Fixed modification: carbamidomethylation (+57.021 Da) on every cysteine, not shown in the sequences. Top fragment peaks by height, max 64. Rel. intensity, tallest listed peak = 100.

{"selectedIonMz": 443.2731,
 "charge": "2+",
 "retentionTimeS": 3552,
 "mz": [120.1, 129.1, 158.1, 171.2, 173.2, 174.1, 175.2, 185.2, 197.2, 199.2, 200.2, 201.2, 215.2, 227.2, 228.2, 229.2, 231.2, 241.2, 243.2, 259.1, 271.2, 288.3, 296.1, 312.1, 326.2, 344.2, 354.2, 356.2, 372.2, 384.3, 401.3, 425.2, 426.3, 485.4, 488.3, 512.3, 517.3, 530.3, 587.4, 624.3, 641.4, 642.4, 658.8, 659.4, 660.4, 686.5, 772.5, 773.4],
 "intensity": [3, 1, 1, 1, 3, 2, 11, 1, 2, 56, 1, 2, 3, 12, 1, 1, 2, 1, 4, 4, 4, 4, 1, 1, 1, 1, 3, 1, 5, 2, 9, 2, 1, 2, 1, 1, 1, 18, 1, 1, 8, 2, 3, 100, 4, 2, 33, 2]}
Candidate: IIEELLR (prob. 0.80) / LLEELLR (prob. 0.20)
Observed mass: 884.532 Da
Fragment ions, taking the likeliest candidate: y1 at 175.2, y2 at 288.3, y3 at 401.3, y4 at 530.3, y5 at 659.4, y6 at 772.5, b2 at 227.2, y2-NH3 at 271.2, y3-NH3 at 384.3, y5-H2O at 641.4, a2 at 199.2, y5 isotope at 660.4, y6 isotope at 773.4

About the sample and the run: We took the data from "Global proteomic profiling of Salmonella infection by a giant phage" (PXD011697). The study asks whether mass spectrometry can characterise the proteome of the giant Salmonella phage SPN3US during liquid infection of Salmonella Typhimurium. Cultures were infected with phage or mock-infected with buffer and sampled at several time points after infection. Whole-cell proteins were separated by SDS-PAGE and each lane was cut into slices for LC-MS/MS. The sample: organism: Salmonella enterica serovar Typhimurium; material: cells; medium: M9CA medium with glucose. Enzyme used for proteolysis: trypsin. Data acquired on Orbitrap Fusion Lumos. Fragment m/z values are accurate only to about 0.5.